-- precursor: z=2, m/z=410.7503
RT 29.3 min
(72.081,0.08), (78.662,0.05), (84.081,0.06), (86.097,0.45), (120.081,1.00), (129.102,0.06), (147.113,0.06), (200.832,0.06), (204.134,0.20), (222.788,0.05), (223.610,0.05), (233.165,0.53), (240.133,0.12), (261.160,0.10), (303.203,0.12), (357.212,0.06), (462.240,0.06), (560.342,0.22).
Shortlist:
1. FLASVVGK - 95%
Mods: none | Chemical formula: C39H65N9O10 | Explained intensity: 88% | Bonds covered: 4 of 7 | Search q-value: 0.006 | Measured neutral mass: 819.486 Da | Stretches of unproven order: F1-L2, A3-V5
Interpreted peaks: 72.081 = immonium V | 84.081 = immonium K-17 | 86.097 = immonium L/I | 120.081 = immonium F | 129.102 = y1-18 | 147.113 = y1 | 204.134 = y2 | 233.165 = a2 | 261.160 = b2 | 303.203 = y3 | 357.212 = internal-ASVV | 560.342 = y6

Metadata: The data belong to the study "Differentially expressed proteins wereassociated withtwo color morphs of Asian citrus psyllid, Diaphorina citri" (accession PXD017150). This one is from Diaphorina citri. Digestion was done with trypsin. Source instrument: Q Exactive.